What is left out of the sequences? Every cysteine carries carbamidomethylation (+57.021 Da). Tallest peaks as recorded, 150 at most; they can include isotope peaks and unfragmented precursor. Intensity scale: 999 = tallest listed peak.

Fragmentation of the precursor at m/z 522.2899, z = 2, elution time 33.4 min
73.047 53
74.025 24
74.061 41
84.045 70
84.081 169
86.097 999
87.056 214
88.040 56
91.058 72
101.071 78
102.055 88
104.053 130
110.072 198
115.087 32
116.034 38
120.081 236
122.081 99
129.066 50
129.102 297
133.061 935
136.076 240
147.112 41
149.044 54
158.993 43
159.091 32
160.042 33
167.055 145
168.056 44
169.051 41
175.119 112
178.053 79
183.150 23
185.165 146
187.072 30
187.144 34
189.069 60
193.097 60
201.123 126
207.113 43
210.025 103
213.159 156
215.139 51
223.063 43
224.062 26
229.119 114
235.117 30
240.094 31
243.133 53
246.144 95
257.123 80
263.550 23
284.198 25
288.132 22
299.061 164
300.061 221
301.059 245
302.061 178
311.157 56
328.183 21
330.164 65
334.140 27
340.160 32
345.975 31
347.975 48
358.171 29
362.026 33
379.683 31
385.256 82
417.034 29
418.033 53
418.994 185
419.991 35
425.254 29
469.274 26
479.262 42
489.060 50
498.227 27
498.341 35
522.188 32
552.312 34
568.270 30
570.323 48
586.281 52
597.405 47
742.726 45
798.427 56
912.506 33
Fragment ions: 74.061 [Imm-T] | 84.045 [Imm-Q-NH3] | 86.097 [Imm-L/I] | 87.056 [Imm-N] | 88.040 [Imm-D] | 101.071 [Imm-Q] | 116.034 [y1-NH3] | 133.061 [y1] | 185.165 [a2] | 213.159 [b2] | 229.119 [y2-NH3] | 246.144 [y2] | 257.123 [internal AGQ] | 284.198 [b3] | 330.164 [internal TLD] | 358.171 [internal AGQT] | 469.274 [b5] | 552.312 [b6-H2O] | 570.323 [b6] | 798.427 [b8]
Ranking:
#1 VLAGQTLDIN | 0.99
Error: -0.6 ppm
Protein's organism: Homo sapiens
Measured neutral mass: 1042.565 Da
Peptide ends: one end was not made by the enzyme
Order taken from the database: V1-L2, G4-Q5, L7-D8

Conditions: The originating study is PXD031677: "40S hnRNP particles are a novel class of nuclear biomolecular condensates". Species sampled: Homo sapiens. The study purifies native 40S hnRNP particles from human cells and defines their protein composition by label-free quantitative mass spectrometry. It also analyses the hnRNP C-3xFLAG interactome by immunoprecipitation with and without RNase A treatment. Proteins were cut into peptides with trypsin.